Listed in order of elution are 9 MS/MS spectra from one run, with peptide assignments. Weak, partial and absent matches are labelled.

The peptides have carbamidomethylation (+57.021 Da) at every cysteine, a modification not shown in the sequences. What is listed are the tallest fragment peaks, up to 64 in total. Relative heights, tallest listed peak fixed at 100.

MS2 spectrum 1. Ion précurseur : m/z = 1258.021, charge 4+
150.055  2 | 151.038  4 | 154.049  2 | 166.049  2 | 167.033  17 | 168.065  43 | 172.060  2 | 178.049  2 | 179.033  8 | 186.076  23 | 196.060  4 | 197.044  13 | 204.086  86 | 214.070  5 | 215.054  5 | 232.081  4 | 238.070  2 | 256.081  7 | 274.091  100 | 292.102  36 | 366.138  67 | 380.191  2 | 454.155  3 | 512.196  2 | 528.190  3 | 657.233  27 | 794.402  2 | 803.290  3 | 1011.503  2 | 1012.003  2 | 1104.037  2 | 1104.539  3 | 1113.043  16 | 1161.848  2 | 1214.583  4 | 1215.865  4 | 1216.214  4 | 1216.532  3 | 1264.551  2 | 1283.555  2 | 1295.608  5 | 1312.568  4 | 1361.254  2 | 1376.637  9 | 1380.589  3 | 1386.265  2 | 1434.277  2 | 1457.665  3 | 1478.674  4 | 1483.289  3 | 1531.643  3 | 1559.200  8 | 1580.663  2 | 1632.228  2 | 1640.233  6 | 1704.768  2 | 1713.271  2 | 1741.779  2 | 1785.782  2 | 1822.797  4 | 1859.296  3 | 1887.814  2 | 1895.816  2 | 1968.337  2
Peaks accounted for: -
Best match: no reliable match

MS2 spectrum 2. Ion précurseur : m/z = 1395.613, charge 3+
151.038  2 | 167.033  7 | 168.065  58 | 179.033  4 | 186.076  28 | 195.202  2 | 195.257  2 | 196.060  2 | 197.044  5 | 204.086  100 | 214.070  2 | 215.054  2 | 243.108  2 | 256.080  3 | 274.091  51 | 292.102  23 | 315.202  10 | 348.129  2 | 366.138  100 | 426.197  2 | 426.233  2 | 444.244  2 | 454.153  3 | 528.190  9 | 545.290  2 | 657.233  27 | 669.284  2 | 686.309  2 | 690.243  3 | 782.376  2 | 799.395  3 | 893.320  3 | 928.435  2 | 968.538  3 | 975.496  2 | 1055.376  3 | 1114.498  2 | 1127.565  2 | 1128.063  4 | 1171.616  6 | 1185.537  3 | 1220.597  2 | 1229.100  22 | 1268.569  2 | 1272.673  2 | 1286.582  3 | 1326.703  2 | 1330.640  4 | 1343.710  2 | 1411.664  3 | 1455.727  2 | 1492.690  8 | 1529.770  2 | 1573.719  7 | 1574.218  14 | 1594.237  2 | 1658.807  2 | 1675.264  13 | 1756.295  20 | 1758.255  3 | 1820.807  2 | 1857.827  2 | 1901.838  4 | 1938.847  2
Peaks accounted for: {"y3": 315.202, "y4": 444.244, "y5": 545.290, "y9": 968.538, "y14": 1455.727, "b7": 686.309, "b8": 799.395, "b9": 928.435, "b11": 1114.498, "b12": 1185.537, "b13": 1286.582, "y4-H2O": 426.233, "b5-H2O": 426.197, "b7-NH3": 669.284, "b13-H2O": 1268.569, "HexNAc-2H2O": 168.065, "HexNAc-H2O": 186.076, "HexNAc": 204.086, "HexHexNAc": 366.138, "Hex2HexNAc": 528.190, "Y0 2+": 1127.565, "Y1 2+": 1229.100, "Y2 2+": 1330.640, "Y3 2+": 1411.664, "Y4 2+": 1492.690, "Y5 2+": 1573.719, "internal NQ": 243.108, "Y0 2+ isotope": 1128.063, "Y5 2+ isotope": 1574.218}
Best match: ADGTVNQIEGEATPVNLTEPAK carrying about 1931 Da of N-glycan of unsettled composition [good, 90%]

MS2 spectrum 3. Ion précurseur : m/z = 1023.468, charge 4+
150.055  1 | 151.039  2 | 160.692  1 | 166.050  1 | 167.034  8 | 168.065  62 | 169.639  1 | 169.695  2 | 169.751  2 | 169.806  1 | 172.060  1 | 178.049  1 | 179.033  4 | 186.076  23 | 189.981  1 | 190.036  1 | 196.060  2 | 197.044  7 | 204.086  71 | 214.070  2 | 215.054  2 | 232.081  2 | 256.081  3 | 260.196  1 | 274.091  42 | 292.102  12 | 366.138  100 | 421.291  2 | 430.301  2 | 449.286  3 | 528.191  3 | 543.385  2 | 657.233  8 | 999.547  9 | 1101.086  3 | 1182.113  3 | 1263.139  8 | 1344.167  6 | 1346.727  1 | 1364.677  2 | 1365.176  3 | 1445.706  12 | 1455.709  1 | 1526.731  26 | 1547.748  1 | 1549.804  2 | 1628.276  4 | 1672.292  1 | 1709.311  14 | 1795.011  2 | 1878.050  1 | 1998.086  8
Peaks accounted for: {"y2": 260.196, "y4": 430.301, "y5": 543.385, "y12": 1346.727, "b4": 449.286, "a4": 421.291, "HexNAc-2H2O": 168.065, "HexNAc-H2O": 186.076, "HexNAc": 204.086, "HexHexNAc": 366.138, "Hex2HexNAc": 528.191, "Y1 2+": 999.547, "Y2 2+": 1101.086, "Y3 2+": 1182.113, "Y4 2+": 1263.139, "Y5 2+": 1344.167, "Y0": 1795.011, "Y1": 1998.086}
Best match: VVLHPNYSQVDIGLIK plus an N-glycan near 2296 Da; its composition is open [good, 90%]

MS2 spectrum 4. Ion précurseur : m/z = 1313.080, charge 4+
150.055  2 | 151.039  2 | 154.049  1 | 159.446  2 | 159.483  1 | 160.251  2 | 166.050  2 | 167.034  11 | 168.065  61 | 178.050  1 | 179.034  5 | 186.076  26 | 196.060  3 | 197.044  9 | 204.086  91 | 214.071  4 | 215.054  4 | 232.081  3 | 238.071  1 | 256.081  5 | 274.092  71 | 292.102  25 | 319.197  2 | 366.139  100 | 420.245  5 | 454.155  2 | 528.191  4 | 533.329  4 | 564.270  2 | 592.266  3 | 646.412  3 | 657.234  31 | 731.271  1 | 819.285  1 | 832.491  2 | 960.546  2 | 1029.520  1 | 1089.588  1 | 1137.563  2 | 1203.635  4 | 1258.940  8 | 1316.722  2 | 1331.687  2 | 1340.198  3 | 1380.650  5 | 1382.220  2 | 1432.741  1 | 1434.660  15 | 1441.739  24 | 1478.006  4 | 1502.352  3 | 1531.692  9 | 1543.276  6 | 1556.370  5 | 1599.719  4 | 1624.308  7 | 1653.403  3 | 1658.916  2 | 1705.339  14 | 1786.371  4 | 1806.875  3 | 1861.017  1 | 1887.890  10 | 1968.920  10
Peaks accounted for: {"y3": 319.197, "y4": 420.245, "y5": 533.329, "y6": 646.412, "y7": 832.491, "y8": 960.546, "y9": 1089.588, "y10": 1203.635, "y11": 1316.722, "y15": 1658.916, "y17": 1861.017, "b5": 592.266, "a5": 564.270, "HexNAc-2H2O": 168.065, "HexNAc-H2O": 186.076, "HexNAc": 204.086, "NeuAc-H2O": 274.092, "NeuAc": 292.102, "HexHexNAc": 366.139, "Hex2HexNAc": 528.191, "HexHexNAcNeuAc": 657.234, "Y0 2+": 1340.198, "Y1 2+": 1441.739, "Y2 2+": 1543.276, "Y3 2+": 1624.308, "Y4 2+": 1705.339, "Y5 2+": 1786.371}
Best match: MVSHHN(+2569.90)LTTGATLINEQWLLTTAK [good, 90%]

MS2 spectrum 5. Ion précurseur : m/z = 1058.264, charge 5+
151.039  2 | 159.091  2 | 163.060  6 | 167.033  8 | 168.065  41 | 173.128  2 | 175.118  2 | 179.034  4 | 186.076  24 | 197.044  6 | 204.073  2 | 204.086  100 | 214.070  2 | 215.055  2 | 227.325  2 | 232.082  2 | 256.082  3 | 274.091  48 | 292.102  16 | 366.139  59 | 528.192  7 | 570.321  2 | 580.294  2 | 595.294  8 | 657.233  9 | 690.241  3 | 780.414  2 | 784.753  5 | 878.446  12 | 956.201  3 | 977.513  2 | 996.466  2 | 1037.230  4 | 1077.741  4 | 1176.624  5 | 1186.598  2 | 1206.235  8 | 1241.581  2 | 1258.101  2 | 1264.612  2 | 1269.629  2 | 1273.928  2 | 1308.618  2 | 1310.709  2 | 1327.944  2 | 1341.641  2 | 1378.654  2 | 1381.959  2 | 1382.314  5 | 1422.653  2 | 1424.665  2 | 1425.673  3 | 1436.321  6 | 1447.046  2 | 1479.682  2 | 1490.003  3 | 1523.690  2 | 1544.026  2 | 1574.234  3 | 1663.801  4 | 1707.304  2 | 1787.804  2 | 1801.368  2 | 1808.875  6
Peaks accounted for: {"y1": 175.118, "y5": 595.294, "y8": 878.446, "y9": 977.513, "y12": 1264.612, "y13": 1424.665, "y23 2+": 1241.581, "y25 2+": 1341.641, "y31 2+": 1663.801, "a2": 173.128, "HexNAc-2H2O": 168.065, "HexNAc-H2O": 186.076, "HexNAc": 204.086, "HexHexNAc": 366.139, "Hex2HexNAc": 528.192, "Y1 3+": 1206.235, "Y2 3+": 1273.928, "Y3 3+": 1327.944, "Y4 3+": 1381.959, "Y0 2+": 1707.304, "Y1 2+": 1808.875, "y13 isotope": 1425.673}
Best match: SLGNVNFTVSAEALESQELCGTEVPSVPEHGR plus an N-glycan near 1874 Da; its composition is open [good, 90%]

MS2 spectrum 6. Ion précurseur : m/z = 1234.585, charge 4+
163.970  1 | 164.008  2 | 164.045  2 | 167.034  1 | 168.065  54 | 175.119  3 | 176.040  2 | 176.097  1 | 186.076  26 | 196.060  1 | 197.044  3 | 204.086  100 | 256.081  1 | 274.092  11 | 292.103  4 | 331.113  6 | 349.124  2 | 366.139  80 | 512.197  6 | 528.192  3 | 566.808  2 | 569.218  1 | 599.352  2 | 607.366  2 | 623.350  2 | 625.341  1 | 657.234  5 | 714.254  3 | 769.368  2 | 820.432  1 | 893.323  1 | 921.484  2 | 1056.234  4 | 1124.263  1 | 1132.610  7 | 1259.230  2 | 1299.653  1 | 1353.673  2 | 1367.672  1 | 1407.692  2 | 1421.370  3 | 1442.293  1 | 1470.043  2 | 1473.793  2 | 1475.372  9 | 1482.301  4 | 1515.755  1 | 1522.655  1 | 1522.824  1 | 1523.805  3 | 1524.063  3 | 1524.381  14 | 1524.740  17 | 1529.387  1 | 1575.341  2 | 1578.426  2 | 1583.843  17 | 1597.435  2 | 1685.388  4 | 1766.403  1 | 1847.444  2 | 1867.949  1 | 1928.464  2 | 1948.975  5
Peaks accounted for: {"y1": 175.119, "y7": 820.432, "y8": 921.484, "b5": 607.366, "b10": 1132.610, "b10 2+": 566.808, "b11 2+": 623.350, "HexNAc-2H2O": 168.065, "HexNAc-H2O": 186.076, "HexNAc": 204.086, "HexHexNAc": 366.139, "HexHexNAcFuc": 512.197, "Hex2HexNAc": 528.192, "Y1 3+": 1056.234, "Y0 2+": 1482.301, "Y1 2+": 1583.843, "Y2 2+": 1685.388, "Y3 2+": 1766.403, "Y4 2+": 1847.444, "Y5 2+": 1928.464}
Best match: LSLHRPALEDLLLGSEANLTCTLTGLR carrying about 1972 Da of N-glycan of unsettled composition [good, 90%]

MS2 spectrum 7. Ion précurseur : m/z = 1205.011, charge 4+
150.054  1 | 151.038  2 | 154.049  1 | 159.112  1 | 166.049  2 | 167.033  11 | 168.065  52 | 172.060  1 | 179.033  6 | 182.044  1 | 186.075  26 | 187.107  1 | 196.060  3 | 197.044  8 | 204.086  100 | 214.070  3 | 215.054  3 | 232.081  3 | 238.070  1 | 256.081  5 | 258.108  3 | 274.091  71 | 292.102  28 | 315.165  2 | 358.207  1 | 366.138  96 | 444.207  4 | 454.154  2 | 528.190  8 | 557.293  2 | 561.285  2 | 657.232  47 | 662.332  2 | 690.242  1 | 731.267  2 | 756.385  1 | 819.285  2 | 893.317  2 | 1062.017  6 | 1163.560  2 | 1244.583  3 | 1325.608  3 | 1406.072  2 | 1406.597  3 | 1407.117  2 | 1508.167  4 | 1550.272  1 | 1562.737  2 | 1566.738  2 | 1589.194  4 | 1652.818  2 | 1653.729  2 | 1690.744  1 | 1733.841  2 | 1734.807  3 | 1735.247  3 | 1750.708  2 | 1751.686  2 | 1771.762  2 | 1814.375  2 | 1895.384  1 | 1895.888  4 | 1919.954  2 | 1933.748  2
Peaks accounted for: {"y3": 358.207, "y14": 1733.841, "b2": 187.107, "b3": 315.165, "b4": 444.207, "b5": 557.293, "b7": 756.385, "b13": 1562.737, "a2": 159.112, "HexNAc-2H2O": 168.065, "HexNAc-H2O": 186.075, "HexNAc": 204.086, "NeuAc-H2O": 274.091, "NeuAc": 292.102, "HexHexNAc": 366.138, "Hex2HexNAc": 528.190, "HexHexNAcNeuAc": 657.232, "Y1 2+": 1062.017, "Y2 2+": 1163.560, "Y3 2+": 1244.583, "Y4 2+": 1325.608, "Y0": 1919.954, "internal QE": 258.108}
Best match: SVQEIQATFFYFTPNK plus an N-glycan near 2895 Da; its composition is open, taking the precursor as the M+2 isotope peak [good, 90%]

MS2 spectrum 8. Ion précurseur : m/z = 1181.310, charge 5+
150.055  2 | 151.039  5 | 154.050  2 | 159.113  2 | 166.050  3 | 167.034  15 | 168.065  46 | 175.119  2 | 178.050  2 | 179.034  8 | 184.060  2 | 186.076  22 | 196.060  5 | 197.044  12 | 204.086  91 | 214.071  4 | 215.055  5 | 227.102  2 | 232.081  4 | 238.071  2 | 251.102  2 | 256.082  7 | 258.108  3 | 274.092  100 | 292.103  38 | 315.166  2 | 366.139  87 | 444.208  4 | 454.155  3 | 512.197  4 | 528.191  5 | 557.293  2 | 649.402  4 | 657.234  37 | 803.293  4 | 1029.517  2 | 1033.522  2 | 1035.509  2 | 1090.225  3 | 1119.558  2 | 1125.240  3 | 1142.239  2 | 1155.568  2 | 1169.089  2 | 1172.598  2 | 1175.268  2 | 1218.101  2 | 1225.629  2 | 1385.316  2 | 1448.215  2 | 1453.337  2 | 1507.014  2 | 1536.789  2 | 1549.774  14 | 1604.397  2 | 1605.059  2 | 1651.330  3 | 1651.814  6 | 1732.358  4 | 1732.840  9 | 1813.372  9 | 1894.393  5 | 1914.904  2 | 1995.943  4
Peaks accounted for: {"y1": 175.119, "y5": 649.402, "b3": 315.166, "b4": 444.208, "b5": 557.293, "a2": 159.113, "HexNAc-2H2O": 168.065, "HexNAc-H2O": 186.076, "HexNAc": 204.086, "NeuAc-H2O": 274.092, "NeuAc": 292.103, "HexHexNAc": 366.139, "HexHexNAcFuc": 512.197, "Hex2HexNAc": 528.191, "HexHexNAcNeuAc": 657.234, "Y1 3+": 1033.522, "Y1 2+": 1549.774, "Y4 2+": 1813.372, "Y5 2+": 1894.393, "internal QE": 258.108}
Best match: SVQEIQATFFYFTPN(+3007.06)KTEDTIFLR [good, 90%]

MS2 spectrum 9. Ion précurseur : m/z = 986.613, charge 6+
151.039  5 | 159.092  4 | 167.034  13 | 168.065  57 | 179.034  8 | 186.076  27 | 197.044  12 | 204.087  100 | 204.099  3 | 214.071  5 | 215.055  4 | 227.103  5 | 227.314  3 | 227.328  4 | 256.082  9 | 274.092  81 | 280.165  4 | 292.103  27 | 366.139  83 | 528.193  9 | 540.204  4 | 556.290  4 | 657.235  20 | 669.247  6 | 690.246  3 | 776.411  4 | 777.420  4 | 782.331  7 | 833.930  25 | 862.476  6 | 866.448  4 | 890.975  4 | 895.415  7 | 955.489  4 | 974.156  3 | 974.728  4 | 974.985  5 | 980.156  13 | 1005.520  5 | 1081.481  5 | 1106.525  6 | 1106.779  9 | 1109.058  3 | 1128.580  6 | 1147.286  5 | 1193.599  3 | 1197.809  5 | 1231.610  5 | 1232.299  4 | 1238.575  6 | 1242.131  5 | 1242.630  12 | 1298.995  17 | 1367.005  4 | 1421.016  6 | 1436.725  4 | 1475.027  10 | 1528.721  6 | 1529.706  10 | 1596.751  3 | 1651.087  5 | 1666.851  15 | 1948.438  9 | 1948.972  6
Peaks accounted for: -
Best match: not identified

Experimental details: Tissue samples come in paired C and N pieces from nine donors (G2–G10), possibly cancer and adjacent normal tissue. Plasma and RB samples were processed in triplicate with additional pretreatment variants (SMSC, RPR). Conditions of this sample: material: plasma. Proteins were proteolysed with trypsin. The method of fragmentation was HCD.